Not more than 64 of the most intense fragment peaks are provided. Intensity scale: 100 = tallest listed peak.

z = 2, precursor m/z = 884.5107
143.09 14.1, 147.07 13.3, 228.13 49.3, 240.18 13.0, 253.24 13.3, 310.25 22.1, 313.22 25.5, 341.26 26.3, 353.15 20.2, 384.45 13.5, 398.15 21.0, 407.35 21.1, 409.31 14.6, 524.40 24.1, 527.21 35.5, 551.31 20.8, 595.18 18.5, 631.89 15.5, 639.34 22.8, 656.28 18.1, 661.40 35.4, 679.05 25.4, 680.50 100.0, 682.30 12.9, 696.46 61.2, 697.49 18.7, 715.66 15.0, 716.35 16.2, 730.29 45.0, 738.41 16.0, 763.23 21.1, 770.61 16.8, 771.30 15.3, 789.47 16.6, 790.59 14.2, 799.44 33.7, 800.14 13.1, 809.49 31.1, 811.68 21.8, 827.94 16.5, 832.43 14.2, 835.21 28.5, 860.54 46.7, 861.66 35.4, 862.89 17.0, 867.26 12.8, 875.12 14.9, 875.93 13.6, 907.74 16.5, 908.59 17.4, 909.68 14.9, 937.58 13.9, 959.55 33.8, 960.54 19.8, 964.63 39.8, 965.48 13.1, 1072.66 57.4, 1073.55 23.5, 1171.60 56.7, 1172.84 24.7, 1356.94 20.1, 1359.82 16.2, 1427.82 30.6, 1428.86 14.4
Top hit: VAGIAK(cam)VLVAQHDVYK
Estimated probability: 90%
Modified residues: carbamidomethylation on K6 | Precursor mass error: +1.4 ppm | Share of listed intensity explained: 60% | Taxon: Homo sapiens
Marked peaks:
- 147.07: y1
- 310.25: y2
- 409.31: y3
- 524.40: y4
- 661.40: y5
- 789.47: y6
- 860.54: y7
- 959.55: y8
- 1072.66: y9
- 1171.60: y10
- 1356.94: y11
- 679.05: y11(2+)
- 1427.82: y12
- 799.44: y14(2+)
- 835.21: y15(2+)
- 228.13: b3
- 341.26: b4
- 696.46: b7
- 809.49: b8
- 908.59: b9
- 1359.82: b13
- 680.50: b13(2+)
- 730.29: b14(2+)
- 811.68: b15(2+)
- 143.09: a2
- 313.22: a4
- 697.49: b7 isotope
- 960.54: y8 isotope
- 1073.55: y9 isotope
- 1428.86: y12 isotope

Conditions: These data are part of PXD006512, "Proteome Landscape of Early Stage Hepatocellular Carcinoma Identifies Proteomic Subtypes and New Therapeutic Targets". Biological source: Homo sapiens. The peptides come from proteins digested with trypsin. Instrument: Orbitrap Fusion, HCD. Fragments were measured at unit resolution, so match them within 0.5 m/z.